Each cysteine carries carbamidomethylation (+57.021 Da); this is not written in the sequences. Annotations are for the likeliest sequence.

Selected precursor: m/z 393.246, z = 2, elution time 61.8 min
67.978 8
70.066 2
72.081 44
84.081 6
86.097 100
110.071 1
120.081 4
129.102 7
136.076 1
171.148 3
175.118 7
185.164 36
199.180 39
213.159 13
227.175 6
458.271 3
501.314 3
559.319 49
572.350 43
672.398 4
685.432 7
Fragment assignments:
86.097  imm L/I
559.319  y5
72.081  imm V
199.180  a2
175.118  y1
227.175  b2
672.398  y6
458.271  y4
70.066  imm P
Candidate peptides:
  IITSPVR	likely, 75%
  LIDGVLR	unlikely, 15%
Another sequence also explains some of the peaks.
Observed mass: 784.477 Da

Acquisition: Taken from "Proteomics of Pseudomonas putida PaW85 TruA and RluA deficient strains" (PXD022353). Sampled organism(s): Pseudomonas putida KT2440. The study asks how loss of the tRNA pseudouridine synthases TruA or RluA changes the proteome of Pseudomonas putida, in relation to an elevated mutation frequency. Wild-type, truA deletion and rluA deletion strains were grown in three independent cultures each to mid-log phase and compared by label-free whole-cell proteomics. Digested with trypsin. MS used: LTQ Orbitrap XL.